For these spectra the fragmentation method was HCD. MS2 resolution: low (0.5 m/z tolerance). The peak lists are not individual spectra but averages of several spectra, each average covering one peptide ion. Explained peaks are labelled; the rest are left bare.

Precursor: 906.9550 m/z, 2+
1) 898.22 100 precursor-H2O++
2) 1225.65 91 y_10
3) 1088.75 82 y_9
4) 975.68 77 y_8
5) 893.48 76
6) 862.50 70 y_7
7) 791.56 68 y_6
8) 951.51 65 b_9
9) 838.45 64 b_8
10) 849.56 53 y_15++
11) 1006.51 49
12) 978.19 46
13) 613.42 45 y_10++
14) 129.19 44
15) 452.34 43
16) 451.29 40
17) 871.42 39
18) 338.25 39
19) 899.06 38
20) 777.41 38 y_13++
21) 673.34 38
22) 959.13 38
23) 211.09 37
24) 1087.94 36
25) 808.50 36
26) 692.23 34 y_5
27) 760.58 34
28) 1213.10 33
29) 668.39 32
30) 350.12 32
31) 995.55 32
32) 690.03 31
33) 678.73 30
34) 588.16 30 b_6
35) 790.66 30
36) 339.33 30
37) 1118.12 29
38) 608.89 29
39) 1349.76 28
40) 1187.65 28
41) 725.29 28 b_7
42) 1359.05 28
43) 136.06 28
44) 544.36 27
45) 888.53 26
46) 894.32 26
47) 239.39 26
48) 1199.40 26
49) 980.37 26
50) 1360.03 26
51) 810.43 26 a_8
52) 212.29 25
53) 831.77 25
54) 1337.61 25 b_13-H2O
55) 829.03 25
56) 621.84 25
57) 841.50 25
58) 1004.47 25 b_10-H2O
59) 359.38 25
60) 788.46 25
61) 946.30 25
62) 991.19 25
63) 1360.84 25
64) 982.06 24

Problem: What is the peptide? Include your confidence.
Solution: DSGDNVHLLAVFSPWR - near certain, 99%

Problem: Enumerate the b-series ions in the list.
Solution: b6, b7, b8 and b9.

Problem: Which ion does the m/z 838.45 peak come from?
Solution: The signal at m/z 838.45 is annotated b_8: the first 8 residues (DSGDNVHL), charge 1+.